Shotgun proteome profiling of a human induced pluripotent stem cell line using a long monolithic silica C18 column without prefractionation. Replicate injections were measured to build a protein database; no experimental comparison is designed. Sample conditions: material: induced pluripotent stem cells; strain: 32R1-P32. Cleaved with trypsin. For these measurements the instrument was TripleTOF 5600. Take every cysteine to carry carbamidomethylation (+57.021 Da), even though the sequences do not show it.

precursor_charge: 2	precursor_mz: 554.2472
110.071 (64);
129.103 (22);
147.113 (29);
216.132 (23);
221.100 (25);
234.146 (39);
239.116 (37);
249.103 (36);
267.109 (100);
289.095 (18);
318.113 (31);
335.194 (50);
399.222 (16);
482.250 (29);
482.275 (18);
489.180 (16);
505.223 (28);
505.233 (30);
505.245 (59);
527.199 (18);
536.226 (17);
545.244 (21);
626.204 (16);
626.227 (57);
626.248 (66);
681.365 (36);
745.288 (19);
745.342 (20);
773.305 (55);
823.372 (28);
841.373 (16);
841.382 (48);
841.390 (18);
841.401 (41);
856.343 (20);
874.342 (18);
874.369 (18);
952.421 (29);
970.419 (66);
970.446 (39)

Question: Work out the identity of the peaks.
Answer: imm H = 110.07 | y1-H2O = 129.10 | y1 = 147.11 | y2-H2O = 216.13 | y2 = 234.15 | a2 = 239.12 | b2-H2O = 249.10 | b2 = 267.11 | internal CGA = 289.10 | y3 = 335.19 | precursor-H2O²⁺ = 545.24 | b6 = 626.23 | y7 = 681.37 | b7 = 773.31 | y8-H2O = 823.37 | y8 = 841.39 | b8-H2O = 856.34 | b8 = 874.34 | y9-H2O = 952.42 | y9 = 970.42

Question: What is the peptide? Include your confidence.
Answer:
1. HECGAAFTSK | confident